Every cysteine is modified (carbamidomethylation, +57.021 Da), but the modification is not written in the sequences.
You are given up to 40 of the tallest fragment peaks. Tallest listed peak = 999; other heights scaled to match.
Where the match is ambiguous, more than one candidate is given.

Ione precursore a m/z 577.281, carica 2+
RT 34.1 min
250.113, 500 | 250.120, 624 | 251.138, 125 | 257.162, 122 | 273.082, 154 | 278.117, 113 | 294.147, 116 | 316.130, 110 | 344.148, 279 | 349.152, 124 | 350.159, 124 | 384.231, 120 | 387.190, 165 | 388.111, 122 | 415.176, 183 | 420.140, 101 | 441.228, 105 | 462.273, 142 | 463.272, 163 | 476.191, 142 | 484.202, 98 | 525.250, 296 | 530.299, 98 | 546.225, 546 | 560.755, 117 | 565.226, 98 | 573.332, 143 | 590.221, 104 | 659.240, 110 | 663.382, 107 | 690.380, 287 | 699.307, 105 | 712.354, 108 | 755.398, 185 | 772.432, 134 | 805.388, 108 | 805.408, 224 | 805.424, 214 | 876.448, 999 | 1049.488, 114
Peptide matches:
1. NYAN(deam)DIMLAK (0.65)
Precursor neutral mass: 1152.547 Da
What each peak is:
- a2, 250.12
- b2, 278.12
- b3, 349.15
- y4, 462.27
- y6, 690.38
- y7, 805.41
- y8, 876.45

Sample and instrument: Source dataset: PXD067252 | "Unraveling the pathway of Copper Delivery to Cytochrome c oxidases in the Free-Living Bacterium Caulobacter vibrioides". The sample is from Caulobacter vibrioides NA1000. Recorded for this sample: strain: NA1000; material: whole cells. The peptides come from proteins digested with trypsin. For these measurements the instrument was timsTOF Pro.